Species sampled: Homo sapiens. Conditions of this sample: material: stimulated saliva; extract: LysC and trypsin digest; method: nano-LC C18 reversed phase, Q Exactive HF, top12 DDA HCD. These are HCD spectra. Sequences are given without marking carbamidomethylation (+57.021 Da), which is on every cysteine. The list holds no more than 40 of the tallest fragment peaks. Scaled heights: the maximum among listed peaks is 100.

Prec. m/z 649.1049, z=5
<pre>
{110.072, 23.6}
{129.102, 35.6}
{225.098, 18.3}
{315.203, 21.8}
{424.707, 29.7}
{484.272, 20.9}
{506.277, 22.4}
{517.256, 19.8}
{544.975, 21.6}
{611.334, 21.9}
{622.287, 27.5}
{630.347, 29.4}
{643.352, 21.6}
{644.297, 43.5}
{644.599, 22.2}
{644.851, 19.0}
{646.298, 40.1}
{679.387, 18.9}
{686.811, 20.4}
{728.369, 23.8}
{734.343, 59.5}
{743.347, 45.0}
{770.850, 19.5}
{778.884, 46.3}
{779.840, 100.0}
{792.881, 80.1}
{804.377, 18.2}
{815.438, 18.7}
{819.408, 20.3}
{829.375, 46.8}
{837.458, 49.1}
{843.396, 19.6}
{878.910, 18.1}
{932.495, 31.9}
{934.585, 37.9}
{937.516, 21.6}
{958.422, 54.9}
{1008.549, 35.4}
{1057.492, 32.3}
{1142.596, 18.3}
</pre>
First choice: RCVTEGQGDRQPTVVGEEWVDDHSRETV - 90%
Explained intensity: 54% | Backbone bonds with an ion: 13 of 27 | Protein: Cornulin (CRNN, Q9UBG3) | Species: Homo sapiens | Residues the ladder does not order: R1-T4, G6-Q7, G8-Q11, P12-T13, G16-E17, H23-V28
Assignments: 110.072 -> imm. H | 225.098 -> internal HS | 517.256 -> b4 | 622.287 -> y10^2+ | 644.297 -> b11^2+ | 646.298 -> b5 | 686.811 -> y11^2+ | 728.369 -> y6 | 734.343 -> b13-H2O^2+ | 743.347 -> b13^2+ | 779.840 -> y13^2+ | 792.881 -> b14^2+ | 804.377 -> y21^3+ | 829.375 -> y14^2+ | 843.396 -> y7 | 878.910 -> y15^2+ | 958.422 -> y8 | 1057.492 -> y9